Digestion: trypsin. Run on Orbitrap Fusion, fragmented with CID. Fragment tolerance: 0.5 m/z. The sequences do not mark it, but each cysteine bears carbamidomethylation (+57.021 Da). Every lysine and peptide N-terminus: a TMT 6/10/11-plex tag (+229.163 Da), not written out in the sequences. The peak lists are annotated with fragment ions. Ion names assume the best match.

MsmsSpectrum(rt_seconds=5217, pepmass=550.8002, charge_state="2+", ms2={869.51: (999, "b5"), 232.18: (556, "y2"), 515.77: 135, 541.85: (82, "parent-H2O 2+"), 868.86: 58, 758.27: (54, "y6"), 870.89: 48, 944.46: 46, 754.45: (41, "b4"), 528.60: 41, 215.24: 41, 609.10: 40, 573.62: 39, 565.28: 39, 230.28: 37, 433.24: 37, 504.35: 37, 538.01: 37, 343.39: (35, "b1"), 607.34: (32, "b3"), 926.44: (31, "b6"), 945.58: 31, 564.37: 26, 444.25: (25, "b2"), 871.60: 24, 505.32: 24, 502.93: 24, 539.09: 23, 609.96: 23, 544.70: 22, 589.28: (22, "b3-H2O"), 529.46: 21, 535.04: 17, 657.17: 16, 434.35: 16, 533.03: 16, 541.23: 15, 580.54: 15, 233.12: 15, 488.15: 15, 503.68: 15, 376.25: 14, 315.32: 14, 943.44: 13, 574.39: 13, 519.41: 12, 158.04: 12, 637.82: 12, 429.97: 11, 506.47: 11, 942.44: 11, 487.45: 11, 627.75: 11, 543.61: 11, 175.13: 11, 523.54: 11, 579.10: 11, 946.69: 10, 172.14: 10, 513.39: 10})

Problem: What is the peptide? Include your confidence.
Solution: LTYFDGR [near certain, 98%]

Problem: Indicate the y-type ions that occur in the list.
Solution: y2 and y6.

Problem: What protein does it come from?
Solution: Charged multivesicular body protein 6 (PAPYR_4089, A0ABQ8UKF6), residues 7 to 13.